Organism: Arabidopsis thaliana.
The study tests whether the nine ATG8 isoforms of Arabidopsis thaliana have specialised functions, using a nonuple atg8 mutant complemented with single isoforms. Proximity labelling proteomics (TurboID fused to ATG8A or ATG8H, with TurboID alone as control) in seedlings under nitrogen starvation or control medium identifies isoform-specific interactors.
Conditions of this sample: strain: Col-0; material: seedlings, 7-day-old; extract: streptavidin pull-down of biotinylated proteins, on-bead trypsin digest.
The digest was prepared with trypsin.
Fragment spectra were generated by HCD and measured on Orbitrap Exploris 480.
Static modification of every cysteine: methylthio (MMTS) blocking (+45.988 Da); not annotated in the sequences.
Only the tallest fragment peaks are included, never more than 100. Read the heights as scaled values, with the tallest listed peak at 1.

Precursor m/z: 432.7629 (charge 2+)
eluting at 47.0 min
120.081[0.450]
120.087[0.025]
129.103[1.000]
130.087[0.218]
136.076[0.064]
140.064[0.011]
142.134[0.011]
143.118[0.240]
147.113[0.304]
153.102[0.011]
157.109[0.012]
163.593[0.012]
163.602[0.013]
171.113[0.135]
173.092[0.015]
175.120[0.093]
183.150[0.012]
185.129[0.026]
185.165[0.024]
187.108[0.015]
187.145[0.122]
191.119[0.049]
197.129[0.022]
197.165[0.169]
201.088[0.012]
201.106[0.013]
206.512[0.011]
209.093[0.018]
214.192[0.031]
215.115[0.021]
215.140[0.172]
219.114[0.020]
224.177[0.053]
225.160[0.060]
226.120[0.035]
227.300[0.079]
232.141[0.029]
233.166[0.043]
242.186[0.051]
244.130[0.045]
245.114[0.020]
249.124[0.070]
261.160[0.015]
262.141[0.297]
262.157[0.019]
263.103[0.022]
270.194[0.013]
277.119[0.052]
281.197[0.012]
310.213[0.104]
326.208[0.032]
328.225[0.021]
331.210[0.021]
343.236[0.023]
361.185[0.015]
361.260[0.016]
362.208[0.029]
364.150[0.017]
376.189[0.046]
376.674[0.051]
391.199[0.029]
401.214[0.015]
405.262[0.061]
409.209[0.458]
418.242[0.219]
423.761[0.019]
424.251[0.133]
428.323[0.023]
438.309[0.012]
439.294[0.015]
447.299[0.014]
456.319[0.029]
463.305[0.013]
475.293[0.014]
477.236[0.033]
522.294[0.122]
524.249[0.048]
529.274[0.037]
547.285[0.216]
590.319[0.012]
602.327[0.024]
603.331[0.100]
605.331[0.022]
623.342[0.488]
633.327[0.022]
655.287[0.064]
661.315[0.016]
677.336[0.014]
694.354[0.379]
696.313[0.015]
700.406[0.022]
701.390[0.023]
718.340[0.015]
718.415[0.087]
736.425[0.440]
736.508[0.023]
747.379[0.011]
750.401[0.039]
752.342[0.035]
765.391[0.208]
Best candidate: KLTIFDK, very strong, 99%
Molecular formula: C41H69N9O11; Calculated monoisotopic mass: 863.5117 Da; Error: -0.5 ppm; Share of listed intensity explained: 63%; Bonds covered: 6 of 6; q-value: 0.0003; Order not fixed by the main ion series: none
Peak identities: y1 at 147.11, y2 at 262.14, y3 at 409.21, y4 at 522.29, y5 at 623.34, y6 at 736.43, b2 at 242.19, b3 at 343.24, b4 at 456.32, b6 at 718.42, y1-H2O at 129.10, y1-NH3 at 130.09, y2-H2O at 244.13, y2-NH3 at 245.11, y3-H2O at 391.20, y5-H2O at 605.33, b2-H2O at 224.18, b2-NH3 at 225.16, b3-NH3 at 326.21, b4-H2O at 438.31, b4-NH3 at 439.29, b6-H2O at 700.41, b6-NH3 at 701.39, a2 at 214.19, a4 at 428.32, precursor-H2O 2+ at 423.76, precursor-NH3 2+ at 424.25, internal-LT-CO at 187.15, internal-LT-H2O at 197.13, internal-LT at 215.14, internal-IF-CO at 233.17, internal-IF at 261.16, internal-FD at 263.10, internal-LTI-H2O at 310.21, internal-LTI at 328.23, internal-TIF at 362.21, internal-IFD at 376.19, internal-LTIF at 475.29, internal-TIFD at 477.24, imm. F at 120.08